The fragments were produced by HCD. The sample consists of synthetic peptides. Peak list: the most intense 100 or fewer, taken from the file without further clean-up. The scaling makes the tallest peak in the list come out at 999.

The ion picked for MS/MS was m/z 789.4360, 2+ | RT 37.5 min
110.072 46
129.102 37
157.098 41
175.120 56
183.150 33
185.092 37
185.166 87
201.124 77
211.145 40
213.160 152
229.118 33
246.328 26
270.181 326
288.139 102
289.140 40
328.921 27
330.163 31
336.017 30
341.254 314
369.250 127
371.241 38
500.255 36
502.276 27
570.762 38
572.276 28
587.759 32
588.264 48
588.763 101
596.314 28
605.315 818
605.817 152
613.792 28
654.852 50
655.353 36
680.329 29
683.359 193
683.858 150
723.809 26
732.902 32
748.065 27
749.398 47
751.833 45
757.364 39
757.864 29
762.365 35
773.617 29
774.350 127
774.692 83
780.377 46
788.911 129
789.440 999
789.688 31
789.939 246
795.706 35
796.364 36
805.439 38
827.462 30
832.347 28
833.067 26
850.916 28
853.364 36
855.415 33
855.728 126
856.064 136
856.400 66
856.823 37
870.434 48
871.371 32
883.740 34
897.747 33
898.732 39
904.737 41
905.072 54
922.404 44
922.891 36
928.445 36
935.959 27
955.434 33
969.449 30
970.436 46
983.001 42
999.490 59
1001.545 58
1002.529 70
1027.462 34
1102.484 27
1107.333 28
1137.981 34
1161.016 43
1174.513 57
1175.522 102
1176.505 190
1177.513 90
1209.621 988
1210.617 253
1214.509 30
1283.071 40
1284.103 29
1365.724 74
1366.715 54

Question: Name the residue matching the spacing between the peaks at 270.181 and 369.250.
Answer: Observed difference: 99.069. Matching residue: valine (V). Residue mass: 99.068.

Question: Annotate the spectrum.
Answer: y1 = 175.120 | y4 = 500.255 | y6 = 757.364 | y7 = 870.434 | y8 = 999.490 | y10 = 1209.621 | y10^2 = 605.315 | y11^2 = 654.852 | y12 = 1365.724 | y12^2 = 683.359 | y13^2 = 732.902 | b2 = 213.160 | b3 = 270.181 | b4 = 369.250 | y10-H2O^2 = 596.314 | a2 = 185.166 | a4 = 341.254 | parent^2 = 789.440 | internal VG-CO = 129.102 | internal VG = 157.098 | internal PL-CO = 183.150 | internal PL = 211.145 | immonium H = 110.072 | y10^2 isotope = 605.817 | y11^2 isotope = 655.353 | y12^2 isotope = 683.858 | parent^2 isotope = 789.939 | y10 isotope = 1210.617 | y12 isotope = 1366.715

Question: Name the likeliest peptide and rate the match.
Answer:
  IVGVPLELEQSTHR: 99%

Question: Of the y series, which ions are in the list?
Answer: y1, y4, y6, y7, y8, y10, y11, y12 and y13.